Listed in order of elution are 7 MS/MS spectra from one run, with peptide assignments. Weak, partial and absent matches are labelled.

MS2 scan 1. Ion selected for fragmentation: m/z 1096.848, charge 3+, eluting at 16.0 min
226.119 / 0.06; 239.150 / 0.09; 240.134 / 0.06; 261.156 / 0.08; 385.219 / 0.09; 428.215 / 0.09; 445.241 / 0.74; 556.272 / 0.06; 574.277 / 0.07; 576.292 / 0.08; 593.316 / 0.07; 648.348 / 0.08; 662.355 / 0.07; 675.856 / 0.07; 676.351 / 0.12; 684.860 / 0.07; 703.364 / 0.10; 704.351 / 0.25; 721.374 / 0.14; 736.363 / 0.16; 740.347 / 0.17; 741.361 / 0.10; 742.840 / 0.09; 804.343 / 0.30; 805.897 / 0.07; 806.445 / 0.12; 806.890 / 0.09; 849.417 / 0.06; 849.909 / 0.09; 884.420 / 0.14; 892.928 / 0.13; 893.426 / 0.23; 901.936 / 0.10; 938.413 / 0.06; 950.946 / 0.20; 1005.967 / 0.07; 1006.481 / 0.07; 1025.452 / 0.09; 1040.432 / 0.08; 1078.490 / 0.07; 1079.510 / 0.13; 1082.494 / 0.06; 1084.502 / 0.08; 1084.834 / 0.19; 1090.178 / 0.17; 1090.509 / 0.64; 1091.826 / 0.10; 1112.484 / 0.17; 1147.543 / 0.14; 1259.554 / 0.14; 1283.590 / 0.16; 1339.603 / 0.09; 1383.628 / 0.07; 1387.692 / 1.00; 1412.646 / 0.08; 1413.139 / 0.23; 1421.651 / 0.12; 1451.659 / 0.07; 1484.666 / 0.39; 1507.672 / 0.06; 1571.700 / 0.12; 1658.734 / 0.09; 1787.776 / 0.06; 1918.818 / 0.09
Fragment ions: y(2) = 261.156 | y(4) = 445.241 | y(6) = 736.363 | y(8) = 938.413 | y(9) = 1025.452 | y(10) = 1112.484 | y(11) = 1259.554 | y(13) = 1484.666 | y(13)++ = 742.840 | y(14) = 1571.700 | y(15) = 1658.734 | y(16) = 1787.776 | y(17) = 1918.818 | y(23)++ = 1283.590 | y(26)++ = 1451.659 | b(3) = 385.219 | b(5) = 593.316 | b(6) = 721.374 | b(12)++ = 684.860 | b(16)++ = 901.936 | b(25)++ = 1421.651 | y(4)-NH3 = 428.215 | y(5)-NH3 = 556.272 | b(2)-H2O = 239.150 | b(2)-NH3 = 240.134 | b(5)-NH3 = 576.292 | b(6)-H2O = 703.364 | b(6)-NH3 = 704.351 | b(12)-H2O++ = 675.856 | b(12)-NH3++ = 676.351 | b(14)-H2O++ = 805.897 | b(15)-H2O++ = 849.417 | b(15)-NH3++ = 849.909 | b(16)-H2O++ = 892.928 | b(16)-NH3++ = 893.426 | b(18)-NH3++ = 1005.967 | b(19)-NH3++ = 1079.510 | b(25)-H2O++ = 1412.646 | b(25)-NH3++ = 1413.139 | p-H2O+++ = 1090.178 | p-NH3+++ = 1090.509 | internal QP = 226.119 | internal PGKEHV = 648.348
Leading candidate: QKQHAQPGKEHVMESSPQFSSSDYQPSNK as its M+2 isotope
Certainty: secure

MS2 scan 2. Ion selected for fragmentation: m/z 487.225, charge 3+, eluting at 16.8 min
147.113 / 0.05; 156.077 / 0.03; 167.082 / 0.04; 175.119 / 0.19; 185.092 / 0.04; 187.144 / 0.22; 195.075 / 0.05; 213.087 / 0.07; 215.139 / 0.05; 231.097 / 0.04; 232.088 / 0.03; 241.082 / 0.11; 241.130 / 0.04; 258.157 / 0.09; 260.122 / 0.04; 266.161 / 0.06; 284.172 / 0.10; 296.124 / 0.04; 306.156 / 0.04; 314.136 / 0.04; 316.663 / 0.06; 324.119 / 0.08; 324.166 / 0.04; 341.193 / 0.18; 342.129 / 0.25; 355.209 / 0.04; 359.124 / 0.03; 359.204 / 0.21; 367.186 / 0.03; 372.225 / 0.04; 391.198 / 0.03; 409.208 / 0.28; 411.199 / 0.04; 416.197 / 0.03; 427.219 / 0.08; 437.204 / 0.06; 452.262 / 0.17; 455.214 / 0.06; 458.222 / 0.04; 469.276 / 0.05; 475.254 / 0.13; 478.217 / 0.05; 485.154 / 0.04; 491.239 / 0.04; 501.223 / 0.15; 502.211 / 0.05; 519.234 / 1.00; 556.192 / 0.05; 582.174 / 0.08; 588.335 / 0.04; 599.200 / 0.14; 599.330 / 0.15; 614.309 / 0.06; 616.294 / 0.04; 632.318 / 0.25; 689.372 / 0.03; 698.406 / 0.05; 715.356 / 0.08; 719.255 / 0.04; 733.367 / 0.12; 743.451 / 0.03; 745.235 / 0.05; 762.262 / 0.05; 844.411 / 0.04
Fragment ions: y(1) = 147.113 | y(2) = 284.172 | y(3) = 355.209 | y(4) = 452.262 | y(5) = 599.330 | y(6) = 698.406 | b(4) = 485.154 | b(5) = 599.200 | b(6) = 762.262 | y(2)-H2O = 266.161 | y(6)-NH3++ = 341.193 | b(5)-NH3 = 582.174 | b(6)-NH3 = 745.235
Leading candidate: [Carbamyl]-HGSC[Carbamidomethyl]NYVFPAHK
Certainty: probable

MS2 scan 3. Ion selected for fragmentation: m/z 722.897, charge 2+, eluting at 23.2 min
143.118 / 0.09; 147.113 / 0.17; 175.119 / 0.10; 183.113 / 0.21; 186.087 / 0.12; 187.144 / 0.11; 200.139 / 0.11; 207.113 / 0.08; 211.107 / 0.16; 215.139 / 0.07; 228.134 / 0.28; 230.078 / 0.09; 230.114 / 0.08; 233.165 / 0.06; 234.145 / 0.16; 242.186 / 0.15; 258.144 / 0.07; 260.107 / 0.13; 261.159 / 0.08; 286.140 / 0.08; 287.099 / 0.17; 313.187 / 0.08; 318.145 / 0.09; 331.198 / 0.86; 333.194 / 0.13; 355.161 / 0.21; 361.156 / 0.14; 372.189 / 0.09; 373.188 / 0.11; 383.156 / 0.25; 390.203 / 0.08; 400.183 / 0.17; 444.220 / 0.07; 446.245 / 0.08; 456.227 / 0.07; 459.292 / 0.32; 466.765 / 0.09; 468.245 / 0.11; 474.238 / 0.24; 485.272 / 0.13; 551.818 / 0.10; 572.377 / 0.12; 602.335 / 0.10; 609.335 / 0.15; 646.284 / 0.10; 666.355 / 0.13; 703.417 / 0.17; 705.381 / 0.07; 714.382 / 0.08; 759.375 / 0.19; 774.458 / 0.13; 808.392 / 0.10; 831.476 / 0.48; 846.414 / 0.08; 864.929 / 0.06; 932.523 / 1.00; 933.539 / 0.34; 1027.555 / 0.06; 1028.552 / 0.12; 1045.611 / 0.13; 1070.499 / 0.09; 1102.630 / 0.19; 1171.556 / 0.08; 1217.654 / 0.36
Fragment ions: y(1) = 147.113 | y(2) = 234.145 | y(3) = 331.198 | y(4) = 459.292 | y(5) = 572.377 | y(6) = 703.417 | y(7) = 774.458 | y(8) = 831.476 | y(9) = 932.523 | y(9)++ = 466.765 | y(10) = 1045.611 | y(11) = 1102.630 | y(11)++ = 551.818 | y(12) = 1217.654 | y(12)++ = 609.335 | y(13)++ = 666.355 | b(2) = 228.134 | b(4) = 400.183 | y(3)-H2O = 313.187 | b(2)-NH3 = 211.107 | b(4)-NH3 = 383.156 | a(2) = 200.139 | a(4) = 372.189 | p-NH3++ = 714.382 | internal IT-CO = 187.144 | internal IT = 215.139 | internal NN[Deamidated] = 230.078 | internal TGA = 230.114 | internal LK = 242.186 | internal GAM = 260.107 | internal N[Deamidated]GI = 286.140 | internal NN[Deamidated]G = 287.099 | internal TGAM = 361.156 | internal GAML = 373.188
Leading candidate: LNN[Deamidated]GITGAMLKPSK
Certainty: secure

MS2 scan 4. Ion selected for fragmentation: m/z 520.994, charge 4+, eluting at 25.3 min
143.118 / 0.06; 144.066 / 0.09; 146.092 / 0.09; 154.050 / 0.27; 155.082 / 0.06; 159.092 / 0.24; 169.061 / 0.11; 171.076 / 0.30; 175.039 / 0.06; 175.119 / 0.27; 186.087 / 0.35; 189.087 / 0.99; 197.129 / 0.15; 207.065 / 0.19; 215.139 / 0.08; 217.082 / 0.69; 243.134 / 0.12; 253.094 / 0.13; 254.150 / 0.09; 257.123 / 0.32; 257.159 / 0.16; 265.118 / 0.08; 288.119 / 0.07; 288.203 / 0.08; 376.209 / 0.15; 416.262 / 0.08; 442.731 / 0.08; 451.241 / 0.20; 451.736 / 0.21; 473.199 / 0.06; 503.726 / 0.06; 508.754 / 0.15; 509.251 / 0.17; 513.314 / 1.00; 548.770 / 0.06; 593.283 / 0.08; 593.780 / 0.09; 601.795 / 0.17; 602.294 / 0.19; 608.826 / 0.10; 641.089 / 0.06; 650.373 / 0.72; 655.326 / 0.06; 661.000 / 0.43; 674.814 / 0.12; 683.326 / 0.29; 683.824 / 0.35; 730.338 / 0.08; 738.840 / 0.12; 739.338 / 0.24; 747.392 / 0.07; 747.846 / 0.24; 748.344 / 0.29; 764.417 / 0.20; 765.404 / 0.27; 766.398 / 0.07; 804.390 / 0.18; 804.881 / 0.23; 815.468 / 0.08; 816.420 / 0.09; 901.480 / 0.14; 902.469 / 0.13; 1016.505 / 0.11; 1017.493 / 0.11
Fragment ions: y(1) = 175.119 | y(2) = 288.203 | y(3) = 416.262 | y(4) = 513.314 | y(4)++ = 257.159 | y(5) = 650.373 | y(6) = 764.417 | y(7) = 901.480 | y(7)++ = 451.241 | y(8) = 1016.505 | y(8)++ = 508.754 | y(9)++ = 601.795 | y(10)++ = 683.326 | y(11)++ = 747.846 | y(12)++ = 804.390 | b(2) = 217.082 | b(3) = 288.119 | b(5) = 473.199 | y(6)-NH3 = 747.392 | y(7)-NH3++ = 442.731 | y(9)-NH3++ = 593.283 | y(10)-NH3++ = 674.814 | y(11)-H2O++ = 738.840 | y(11)-NH3++ = 739.338 | a(2) = 189.087 | internal GQ = 186.087 | internal IE-CO = 215.139 | internal IE = 243.134 | internal DH = 253.094 | internal AGQ = 257.123 | immonium W = 159.092 | y(8)++ M+1 = 509.251 | y(9)-NH3++ M+1 = 593.780 | y(9)++ M+1 = 602.294 | y(10)++ M+1 = 683.824 | y(11)++ M+1 = 748.344
Leading candidate: SEAGQIEYWDHNHPQLR as its M+1 isotope
Certainty: favoured
Alternatives: SEAGQ[Deamidated]IEYWDHNHPQLR - outside chance

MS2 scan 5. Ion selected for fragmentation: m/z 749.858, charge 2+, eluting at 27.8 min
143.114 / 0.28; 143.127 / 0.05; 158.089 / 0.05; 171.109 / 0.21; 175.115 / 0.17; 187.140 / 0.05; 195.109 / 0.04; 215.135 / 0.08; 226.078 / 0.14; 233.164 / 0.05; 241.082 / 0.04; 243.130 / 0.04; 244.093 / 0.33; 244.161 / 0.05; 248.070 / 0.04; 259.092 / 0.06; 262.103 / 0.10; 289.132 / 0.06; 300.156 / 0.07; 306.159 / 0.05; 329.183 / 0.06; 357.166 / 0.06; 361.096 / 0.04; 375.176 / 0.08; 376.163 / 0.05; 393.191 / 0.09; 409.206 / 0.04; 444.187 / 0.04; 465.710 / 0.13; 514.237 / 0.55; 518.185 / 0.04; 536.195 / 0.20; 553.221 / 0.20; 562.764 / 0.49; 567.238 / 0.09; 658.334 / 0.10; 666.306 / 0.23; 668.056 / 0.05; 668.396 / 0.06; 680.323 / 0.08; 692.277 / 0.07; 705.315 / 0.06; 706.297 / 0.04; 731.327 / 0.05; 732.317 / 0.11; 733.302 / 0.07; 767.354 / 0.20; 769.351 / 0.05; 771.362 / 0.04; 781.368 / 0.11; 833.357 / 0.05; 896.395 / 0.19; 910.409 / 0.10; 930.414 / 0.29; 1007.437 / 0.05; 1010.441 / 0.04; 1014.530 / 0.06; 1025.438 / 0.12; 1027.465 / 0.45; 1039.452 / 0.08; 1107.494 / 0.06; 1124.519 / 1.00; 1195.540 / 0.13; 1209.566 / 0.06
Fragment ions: y(6) = 833.357 | y(7) = 930.414 | y(7)++ = 465.710 | y(8) = 1027.465 | y(8)++ = 514.237 | y(9) = 1124.519 | y(9)++ = 562.764 | b(3) = 262.103 | y(8)-NH3 = 1010.441 | y(9)-NH3 = 1107.494 | b(3)-H2O = 244.093 | internal SC[Carbamidomethyl] = 248.070
Leading candidate: SSSLPPPSC[Carbamidomethyl]FTYR
Certainty: probable

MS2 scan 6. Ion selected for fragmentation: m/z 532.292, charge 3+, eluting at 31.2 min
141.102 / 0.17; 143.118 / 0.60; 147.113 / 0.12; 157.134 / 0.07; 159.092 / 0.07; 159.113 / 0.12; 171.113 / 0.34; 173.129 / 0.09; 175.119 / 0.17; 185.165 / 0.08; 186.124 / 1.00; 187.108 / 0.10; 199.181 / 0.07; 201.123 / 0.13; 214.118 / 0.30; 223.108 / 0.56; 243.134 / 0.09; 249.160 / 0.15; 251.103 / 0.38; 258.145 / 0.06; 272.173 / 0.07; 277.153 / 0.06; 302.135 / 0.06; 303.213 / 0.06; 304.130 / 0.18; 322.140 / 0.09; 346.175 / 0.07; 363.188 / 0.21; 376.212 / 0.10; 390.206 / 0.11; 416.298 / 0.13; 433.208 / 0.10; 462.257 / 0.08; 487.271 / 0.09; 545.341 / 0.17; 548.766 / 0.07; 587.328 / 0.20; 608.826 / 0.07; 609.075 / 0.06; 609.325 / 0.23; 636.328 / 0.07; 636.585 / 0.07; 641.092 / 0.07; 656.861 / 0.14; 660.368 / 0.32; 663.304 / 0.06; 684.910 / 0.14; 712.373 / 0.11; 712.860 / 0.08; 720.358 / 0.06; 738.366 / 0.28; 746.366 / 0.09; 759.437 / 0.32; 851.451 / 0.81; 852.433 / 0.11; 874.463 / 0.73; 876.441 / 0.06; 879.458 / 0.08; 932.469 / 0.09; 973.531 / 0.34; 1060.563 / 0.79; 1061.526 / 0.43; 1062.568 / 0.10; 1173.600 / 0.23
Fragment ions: y(1) = 147.113 | y(2) = 303.213 | y(3) = 416.298 | y(4) = 545.341 | y(5) = 660.368 | y(6) = 759.437 | y(7) = 874.463 | y(8) = 973.531 | y(8)++ = 487.271 | y(9) = 1060.563 | y(10)++ = 587.328 | y(12)++ = 712.373 | b(2) = 171.113 | b(3) = 258.145 | a(2) = 143.118 | internal SVD = 302.135 | internal ASY-H2O = 304.130 | internal ASY = 322.140
Leading candidate: VASYLSVDVDEIRK as its M+1 isotope
Certainty: secure

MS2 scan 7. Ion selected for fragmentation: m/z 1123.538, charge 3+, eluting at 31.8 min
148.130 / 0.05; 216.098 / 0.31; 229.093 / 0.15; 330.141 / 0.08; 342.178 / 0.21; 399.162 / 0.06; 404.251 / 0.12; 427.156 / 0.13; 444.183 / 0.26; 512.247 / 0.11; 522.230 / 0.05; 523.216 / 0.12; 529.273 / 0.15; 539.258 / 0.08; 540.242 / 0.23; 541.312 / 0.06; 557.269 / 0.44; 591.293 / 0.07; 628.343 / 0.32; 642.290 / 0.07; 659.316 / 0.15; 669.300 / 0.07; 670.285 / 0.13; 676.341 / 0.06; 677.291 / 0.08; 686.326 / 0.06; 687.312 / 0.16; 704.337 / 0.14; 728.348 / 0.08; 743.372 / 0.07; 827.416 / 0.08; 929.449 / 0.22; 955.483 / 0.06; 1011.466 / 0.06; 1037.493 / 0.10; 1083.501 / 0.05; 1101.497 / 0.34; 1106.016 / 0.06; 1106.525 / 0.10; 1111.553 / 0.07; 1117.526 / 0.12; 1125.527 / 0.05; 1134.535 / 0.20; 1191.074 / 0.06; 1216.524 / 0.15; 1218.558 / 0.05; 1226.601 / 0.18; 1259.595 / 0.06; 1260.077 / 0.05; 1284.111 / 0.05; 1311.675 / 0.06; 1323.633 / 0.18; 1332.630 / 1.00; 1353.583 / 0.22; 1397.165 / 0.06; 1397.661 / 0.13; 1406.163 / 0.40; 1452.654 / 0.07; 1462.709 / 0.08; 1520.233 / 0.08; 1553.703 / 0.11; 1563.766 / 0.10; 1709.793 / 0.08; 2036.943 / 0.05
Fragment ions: y(4) = 404.251 | y(5) = 541.312 | y(6) = 628.343 | y(7) = 743.372 | y(8) = 929.449 | y(10) = 1101.497 | y(11) = 1216.524 | y(12) = 1353.583 | y(12)++ = 677.291 | y(13) = 1452.654 | y(14) = 1553.703 | y(16) = 1709.793 | y(19)++ = 1037.493 | y(20)++ = 1106.016 | y(21)++ = 1134.535 | y(22)++ = 1191.074 | y(23)++ = 1226.601 | y(24)++ = 1284.111 | y(25)++ = 1332.630 | y(26)++ = 1406.163 | y(27)++ = 1462.709 | b(2) = 216.098 | b(3) = 330.141 | b(4) = 444.183 | b(5) = 557.269 | b(6) = 704.337 | y(25)-H2O++ = 1323.633 | y(26)-H2O++ = 1397.165 | y(26)-NH3++ = 1397.661 | b(4)-NH3 = 427.156 | b(5)-H2O = 539.258 | b(5)-NH3 = 540.242 | b(6)-H2O = 686.326 | b(6)-NH3 = 687.312 | a(5) = 529.273 | a(6) = 676.341 | p-NH3+++ = 1117.526 | internal NN = 229.093 | internal NNL = 342.178 | internal PDAIGH = 591.293 | y(20)++ M+1 = 1106.525
Leading candidate: SQNNLFPDAIGHHVQGVTVHDGDWDSHGSIK as its M+1 isotope
Certainty: secure

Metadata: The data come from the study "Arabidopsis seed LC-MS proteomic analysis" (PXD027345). Source organism: Arabidopsis thaliana. The study follows total protein levels in Arabidopsis seeds at five physiological stages of germination: dry seed and 6, 26, 48 and 72 hours after imbibition, each in three biological replicates. The proteome was compared with total and polysome-associated mRNA from the same extracts to test whether changes in polysome association precede changes in protein abundance. The digesting enzyme was trypsin. Instrument: Q Exactive HF (fragmentation by HCD).